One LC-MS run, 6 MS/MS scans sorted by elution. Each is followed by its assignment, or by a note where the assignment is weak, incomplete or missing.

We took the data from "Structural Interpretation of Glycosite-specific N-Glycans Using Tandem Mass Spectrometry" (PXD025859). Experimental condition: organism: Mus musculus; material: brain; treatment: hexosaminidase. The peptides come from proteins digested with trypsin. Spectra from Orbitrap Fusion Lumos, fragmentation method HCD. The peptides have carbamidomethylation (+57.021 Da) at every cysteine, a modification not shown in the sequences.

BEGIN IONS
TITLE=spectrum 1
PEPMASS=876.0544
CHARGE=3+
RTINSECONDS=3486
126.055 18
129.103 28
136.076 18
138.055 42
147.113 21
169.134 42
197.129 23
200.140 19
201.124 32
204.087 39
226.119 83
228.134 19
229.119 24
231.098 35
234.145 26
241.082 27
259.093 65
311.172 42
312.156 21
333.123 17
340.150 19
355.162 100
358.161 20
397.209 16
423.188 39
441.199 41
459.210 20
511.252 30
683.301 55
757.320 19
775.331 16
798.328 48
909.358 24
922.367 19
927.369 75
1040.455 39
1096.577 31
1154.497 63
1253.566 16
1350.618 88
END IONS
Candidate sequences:
* EEVTMQGM(+15.99)PQEPVNIEDGDNYSK (99%)
Identified fragments: 147.113 y1, 234.145 y2, 397.209 y3, 511.252 y4, 683.301 y6, 798.328 y7, 927.369 y8, 1040.455 y9, 1154.497 y10, 1253.566 y11, 1350.618 y12, 259.093 b2, 358.161 b3, 459.210 b4, 775.331 b7, 922.367 b8, 129.103 y1-H2O, 909.358 y8-H2O, 241.082 b2-H2O, 340.150 b3-H2O, 441.199 b4-H2O, 757.320 b7-H2O, 231.098 a2, 169.134 internal-PV-CO, 197.129 internal-PV, 200.140 internal-NI-CO, 201.124 internal-VT, 226.119 internal-PQ, 228.134 internal-NI, 229.119 internal-EV, 311.172 internal-PVN, 333.123 internal-QGM(+15.99), 355.162 internal-PQE, 136.076 imm. Y

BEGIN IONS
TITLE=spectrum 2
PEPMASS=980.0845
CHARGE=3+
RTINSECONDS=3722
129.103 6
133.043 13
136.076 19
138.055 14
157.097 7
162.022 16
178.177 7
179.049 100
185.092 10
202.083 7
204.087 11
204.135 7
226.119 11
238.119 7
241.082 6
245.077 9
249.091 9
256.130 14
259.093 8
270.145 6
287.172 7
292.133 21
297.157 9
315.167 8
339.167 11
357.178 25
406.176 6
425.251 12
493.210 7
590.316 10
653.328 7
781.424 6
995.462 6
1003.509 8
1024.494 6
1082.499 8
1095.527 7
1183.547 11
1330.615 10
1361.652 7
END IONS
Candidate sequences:
* SPATPQAKPDGAAGMAAEEEEDEYSGGLC (90%)
Identified fragments: 179.049 y1, 292.133 y2, 406.176 y4, 493.210 y5, 185.092 b2, 256.130 b3, 357.178 b4, 653.328 b7, 781.424 b8, 238.119 b3-H2O, 339.167 b4-H2O, 157.097 a2, 202.083 internal-SGG, 226.119 internal-PQ, 241.082 internal-EE-H2O, 245.077 internal-ED, 259.093 internal-EE, 270.145 internal-PAT, 297.157 internal-PQA, 315.167 internal-SGGL, 425.251 internal-PQAK, 133.043 imm. C(cam), 136.076 imm. Y

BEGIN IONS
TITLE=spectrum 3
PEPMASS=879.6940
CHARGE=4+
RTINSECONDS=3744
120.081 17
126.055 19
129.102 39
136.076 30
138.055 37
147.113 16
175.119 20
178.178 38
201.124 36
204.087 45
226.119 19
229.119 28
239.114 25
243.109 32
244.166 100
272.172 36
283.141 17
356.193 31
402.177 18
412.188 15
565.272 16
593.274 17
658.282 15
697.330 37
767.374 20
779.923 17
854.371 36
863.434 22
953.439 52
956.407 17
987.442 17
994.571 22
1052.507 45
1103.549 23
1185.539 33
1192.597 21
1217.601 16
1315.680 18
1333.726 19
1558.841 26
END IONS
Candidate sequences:
* KFGDDYQVVTTSSSGSGLQPQGPGQGPQQQLVPK (60%)
* other (40%)
Identified fragments: 147.113 y1, 244.166 y2, 994.571 y9, 1333.726 y13, 1558.841 y15, 779.923 y15²⁺, 854.371 b7, 953.439 b8, 1052.507 b9, 129.102 y1-H2O, 243.109 internal-GQG, 283.141 internal-PQG, 565.272 internal-PQGPGQ, 120.081 imm. F, 136.076 imm. Y

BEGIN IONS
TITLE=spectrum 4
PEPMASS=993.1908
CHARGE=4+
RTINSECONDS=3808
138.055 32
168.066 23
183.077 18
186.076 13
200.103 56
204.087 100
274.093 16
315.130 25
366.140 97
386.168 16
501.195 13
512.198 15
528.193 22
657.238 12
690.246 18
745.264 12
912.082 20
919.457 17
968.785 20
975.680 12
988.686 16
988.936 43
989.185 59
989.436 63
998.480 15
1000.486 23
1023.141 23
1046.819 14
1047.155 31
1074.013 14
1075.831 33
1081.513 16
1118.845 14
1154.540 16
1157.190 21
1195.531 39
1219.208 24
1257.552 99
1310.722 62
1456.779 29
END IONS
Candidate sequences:
* AQDADDESAYAVQYRPEAEEYTEQAEAEHVEAAQR (90%)
Identified fragments: 912.082 y23³⁺, 968.785 y25³⁺, 1023.141 y26³⁺, 1046.819 y27³⁺, 1075.831 y28³⁺, 1118.845 y29³⁺, 1157.190 y30³⁺, 1195.531 y31³⁺, 1219.208 y32³⁺, 1257.552 y33³⁺, 200.103 b2, 315.130 b3, 386.168 b4, 501.195 b5, 745.264 b7, 183.077 b2-NH3, 988.686 precursor-H2O⁴⁺, 988.936 precursor-NH3⁴⁺, 989.185 precursor-NH3⁴⁺ M+1, 989.436 precursor-NH3⁴⁺ M+2, 1047.155 y27³⁺ M+1

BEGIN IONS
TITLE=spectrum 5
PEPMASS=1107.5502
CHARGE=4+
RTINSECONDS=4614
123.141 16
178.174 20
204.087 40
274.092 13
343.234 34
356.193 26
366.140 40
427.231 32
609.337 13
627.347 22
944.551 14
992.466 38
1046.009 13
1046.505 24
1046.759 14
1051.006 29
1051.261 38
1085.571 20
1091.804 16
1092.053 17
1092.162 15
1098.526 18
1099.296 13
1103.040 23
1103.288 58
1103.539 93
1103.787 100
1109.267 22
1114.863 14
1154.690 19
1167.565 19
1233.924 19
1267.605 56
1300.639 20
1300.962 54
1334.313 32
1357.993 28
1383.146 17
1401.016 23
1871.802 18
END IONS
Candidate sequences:
* LNQATVTSNRPGLFYGQCSEICGSNHSFM(+15.99)PIVLEM(+15.99)VPLK (90%)
Identified fragments: 944.551 y8, 1154.690 y10, 1046.009 y18²⁺, 1383.146 y24²⁺, 1114.863 y29³⁺, 1233.924 y32³⁺, 1267.605 y33³⁺, 1300.639 y34³⁺, 1334.313 y35³⁺, 1357.993 y36³⁺, 356.193 b3, 427.231 b4, 627.347 b6, 1085.571 b10, 609.337 b6-H2O, 1103.040 precursor-H2O⁴⁺, 1103.288 precursor-NH3⁴⁺, 1046.505 y18²⁺ M+1, 1103.539 precursor-NH3⁴⁺ M+1, 1103.787 precursor-NH3⁴⁺ M+2

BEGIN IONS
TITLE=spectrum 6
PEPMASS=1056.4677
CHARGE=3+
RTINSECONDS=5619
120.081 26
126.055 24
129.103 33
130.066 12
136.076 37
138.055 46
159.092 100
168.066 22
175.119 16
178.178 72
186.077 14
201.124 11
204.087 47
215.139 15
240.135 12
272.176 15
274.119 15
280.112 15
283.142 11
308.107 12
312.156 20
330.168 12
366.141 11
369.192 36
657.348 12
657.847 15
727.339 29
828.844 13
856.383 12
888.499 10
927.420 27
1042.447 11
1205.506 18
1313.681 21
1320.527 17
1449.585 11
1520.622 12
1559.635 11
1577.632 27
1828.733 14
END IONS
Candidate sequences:
* LSWIDTLYSNFSYGAEDYDAEGHEEQK (90%)
Identified fragments: 727.339 y6, 856.383 y7, 927.420 y8, 1042.447 y9, 1205.506 y10, 1320.527 y11, 1449.585 y12, 1520.622 y13, 1577.632 y14, 201.124 b2, 129.103 y1-H2O, 1559.635 y14-H2O, 369.192 b3-H2O, 215.139 internal-TL, 274.119 internal-SW, 312.156 internal-IDT-H2O, 330.168 internal-IDT, 120.081 imm. F, 136.076 imm. Y, 159.092 imm. W